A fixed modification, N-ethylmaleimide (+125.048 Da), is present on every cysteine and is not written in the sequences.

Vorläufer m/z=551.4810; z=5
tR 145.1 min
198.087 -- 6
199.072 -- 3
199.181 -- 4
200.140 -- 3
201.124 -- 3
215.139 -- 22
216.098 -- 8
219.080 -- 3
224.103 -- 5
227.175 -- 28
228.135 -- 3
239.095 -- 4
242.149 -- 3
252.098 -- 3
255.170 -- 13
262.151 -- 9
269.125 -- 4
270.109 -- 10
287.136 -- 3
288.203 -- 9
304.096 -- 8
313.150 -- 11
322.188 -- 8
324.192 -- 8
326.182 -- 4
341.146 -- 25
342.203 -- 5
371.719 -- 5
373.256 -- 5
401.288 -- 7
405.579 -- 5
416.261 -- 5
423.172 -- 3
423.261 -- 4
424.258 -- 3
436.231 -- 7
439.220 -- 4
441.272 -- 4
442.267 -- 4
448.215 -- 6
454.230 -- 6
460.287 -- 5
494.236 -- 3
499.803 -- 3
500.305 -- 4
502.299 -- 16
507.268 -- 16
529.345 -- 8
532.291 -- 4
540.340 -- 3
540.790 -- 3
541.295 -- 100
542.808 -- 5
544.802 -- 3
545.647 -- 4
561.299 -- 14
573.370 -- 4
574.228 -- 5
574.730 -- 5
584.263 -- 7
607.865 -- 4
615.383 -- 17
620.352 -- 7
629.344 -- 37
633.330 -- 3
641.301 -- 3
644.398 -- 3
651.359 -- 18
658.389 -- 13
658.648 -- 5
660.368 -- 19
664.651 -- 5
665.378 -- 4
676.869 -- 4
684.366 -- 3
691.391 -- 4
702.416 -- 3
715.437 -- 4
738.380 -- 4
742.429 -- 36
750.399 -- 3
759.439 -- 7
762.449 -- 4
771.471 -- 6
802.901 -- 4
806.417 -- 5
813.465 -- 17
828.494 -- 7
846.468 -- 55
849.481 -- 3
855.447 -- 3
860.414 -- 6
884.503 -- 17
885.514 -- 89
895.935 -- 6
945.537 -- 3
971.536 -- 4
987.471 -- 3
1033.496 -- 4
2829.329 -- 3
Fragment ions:
* 373.256 = y(3) +VVR
* 502.299 = y(4) +E
* 615.383 = y(5) +L
* 762.449 = y(6) +F
* 849.481 = y(7) +S
* 200.140 = b(2) +KA
* 945.537 = b(9)
* 738.380 = b(13) 2+
* 802.901 = b(14) 2+ +E
* 860.414 = b(15) 2+ +D
* 895.935 = b(16) 2+ +A
* 664.651 = b(18) 3+ +NS
* 987.471 = b(18)-H2O 2+
Proposed peptide: KAHNGALPRPW[Trp->Kynurenin]NEEDANSFLEVVR (long shot)
Observed mass: 2752.369 Da

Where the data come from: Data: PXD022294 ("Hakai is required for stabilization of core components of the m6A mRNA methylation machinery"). This sample is of Drosophila melanogaster origin. Conditions of this sample: strain: S2R+; material: cells; genotype: control knockdown (lacZ dsRNA). Digestion: trypsin. Instrument: Q Exactive Plus; fragmentation: HCD.